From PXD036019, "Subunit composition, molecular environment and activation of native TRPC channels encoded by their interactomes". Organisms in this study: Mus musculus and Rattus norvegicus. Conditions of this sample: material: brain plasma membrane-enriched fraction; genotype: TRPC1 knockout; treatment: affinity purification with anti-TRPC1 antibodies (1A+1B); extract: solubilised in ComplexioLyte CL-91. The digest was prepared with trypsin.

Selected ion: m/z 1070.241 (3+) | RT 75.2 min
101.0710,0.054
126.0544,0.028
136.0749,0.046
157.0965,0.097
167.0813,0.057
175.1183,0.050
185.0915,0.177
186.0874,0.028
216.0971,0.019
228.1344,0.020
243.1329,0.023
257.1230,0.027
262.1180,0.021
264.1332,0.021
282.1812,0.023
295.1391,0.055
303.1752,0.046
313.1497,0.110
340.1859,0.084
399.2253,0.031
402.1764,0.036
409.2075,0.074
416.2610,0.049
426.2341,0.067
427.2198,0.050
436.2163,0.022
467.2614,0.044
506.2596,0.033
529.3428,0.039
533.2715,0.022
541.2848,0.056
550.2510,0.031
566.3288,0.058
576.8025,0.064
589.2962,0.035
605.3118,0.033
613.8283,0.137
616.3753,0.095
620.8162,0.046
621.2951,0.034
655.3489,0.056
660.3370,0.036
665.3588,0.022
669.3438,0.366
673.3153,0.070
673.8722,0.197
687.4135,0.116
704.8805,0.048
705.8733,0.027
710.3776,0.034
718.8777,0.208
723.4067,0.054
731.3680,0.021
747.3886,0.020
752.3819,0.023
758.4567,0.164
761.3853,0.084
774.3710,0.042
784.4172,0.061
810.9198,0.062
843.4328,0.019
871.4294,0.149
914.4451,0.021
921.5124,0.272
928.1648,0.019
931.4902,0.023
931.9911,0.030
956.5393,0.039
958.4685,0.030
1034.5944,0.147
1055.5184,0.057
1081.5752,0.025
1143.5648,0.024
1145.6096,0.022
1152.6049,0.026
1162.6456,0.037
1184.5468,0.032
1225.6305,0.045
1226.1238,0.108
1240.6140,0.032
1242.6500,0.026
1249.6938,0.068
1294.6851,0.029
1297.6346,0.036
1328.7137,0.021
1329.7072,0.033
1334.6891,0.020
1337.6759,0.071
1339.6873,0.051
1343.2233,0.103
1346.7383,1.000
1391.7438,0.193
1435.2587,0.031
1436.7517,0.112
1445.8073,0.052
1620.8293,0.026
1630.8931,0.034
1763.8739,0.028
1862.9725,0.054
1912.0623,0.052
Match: [+27.9949]-TLPSPPPEEAHLPLAGQVPSQLYAASLLQR
Conf.: moderate
Not ruled out: T[+27.9949]LPSPPPEEAHLPLAGQVPSQLYAASLLQR (very low)
Too few site-determining ions to place the modification firmly.
Precursor neutral mass: 3207.701 Da
Fragment annotation (first sequence):
1346.74  y12
921.51  y8
673.87  y12^2+
1391.74  y26^2+
185.09  internal-PS
758.46  y7
1034.59  y9
687.41  y6
313.15  internal-PSQ
1226.12  b23^2+
1343.22  y25^2+
157.10  internal-PS-CO
616.38  y5
340.19  b3
409.21  b4-H2O
1249.69  y11
426.23  internal-PSQL
566.33  internal-PLAGQV
167.08  internal-PS-H2O
295.14  internal-PSQ-H2O
101.07  immonium Q
1862.97  b18
723.41  y13^2+
1445.81  y13
1912.06  y18
427.22  b4
175.12  y1
416.26  y3
136.07  immonium Y
303.18  y2
467.26  internal-PLAGQ
529.34  y4
956.54  y18^2+
1162.65  y10
1297.63  b12
660.34  internal-PSQLYA
589.30  internal-PSQLY
1630.89  y15
621.30  internal-PPPEEA
1329.71  y12-NH3
506.26  b5-H2O
1184.55  b11
399.23  a4
550.25  internal-PPPEE
1435.26  y27^2+
931.99  b18^2+
1294.69  y24^2+
186.09  internal-GQ
1763.87  b17
257.12  internal-AGQ
282.18  internal-PLA
243.13  b2
665.36  y12-NH3^2+
1328.71  y12-H2O
1334.69  y25-NH3^2+
228.13  internal-QV
216.10  internal-SQ